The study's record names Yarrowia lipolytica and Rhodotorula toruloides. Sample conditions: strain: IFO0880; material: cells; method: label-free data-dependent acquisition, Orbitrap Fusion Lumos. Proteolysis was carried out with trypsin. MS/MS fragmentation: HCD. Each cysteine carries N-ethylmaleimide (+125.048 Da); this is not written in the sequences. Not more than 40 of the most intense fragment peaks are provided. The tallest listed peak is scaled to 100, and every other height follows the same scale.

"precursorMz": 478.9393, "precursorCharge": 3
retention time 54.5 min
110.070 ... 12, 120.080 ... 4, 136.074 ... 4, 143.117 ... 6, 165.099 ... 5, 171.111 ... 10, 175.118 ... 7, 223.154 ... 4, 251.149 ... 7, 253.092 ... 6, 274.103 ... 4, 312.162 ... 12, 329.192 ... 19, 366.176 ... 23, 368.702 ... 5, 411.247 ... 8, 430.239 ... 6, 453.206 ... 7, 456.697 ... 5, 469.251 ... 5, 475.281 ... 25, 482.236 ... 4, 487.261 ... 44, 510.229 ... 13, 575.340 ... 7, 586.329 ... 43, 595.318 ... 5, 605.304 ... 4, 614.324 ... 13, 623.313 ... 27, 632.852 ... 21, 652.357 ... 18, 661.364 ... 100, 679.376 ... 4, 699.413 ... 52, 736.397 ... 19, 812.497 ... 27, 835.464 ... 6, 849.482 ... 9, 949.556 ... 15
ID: LGDTVHILVGTPGR
Est. probability: 99%
Lower-ranked matches: none found
Mods: none
Formula: C63H107N19O19
Monoisotopic mass: 1433.7991 Da
Intensity explained: 85%
Protein match: RNA helicase (FGENESH: predicted gene_18.30, A0A0K3CR90)
Location: 157-170
Species: Rhodotorula toruloides
Matched peaks: imm H at 110.070 | a2 at 143.117 | y3++ at 165.099 | b2 at 171.111 | y1 at 175.118 | int HI-CO at 223.154 | int HI at 251.149 | int GDT at 274.103 | b6++ at 312.162 | y3 at 329.192 | b7++ at 368.702 | y4 at 430.239 | int DTVH at 453.206 | y5-H2O at 469.251 | y9++ at 475.281 | y5 at 487.261 | y11++ at 575.340 | y6 at 586.329 | a6 at 595.318 | b6-H2O at 605.304 | b6 at 623.313 | y12++ at 632.852 | y13-H2O++ at 652.357 | y13++ at 661.364 | y7 at 699.413 | b7 at 736.397 | y8 at 812.497 | b8 at 849.482 | y9 at 949.556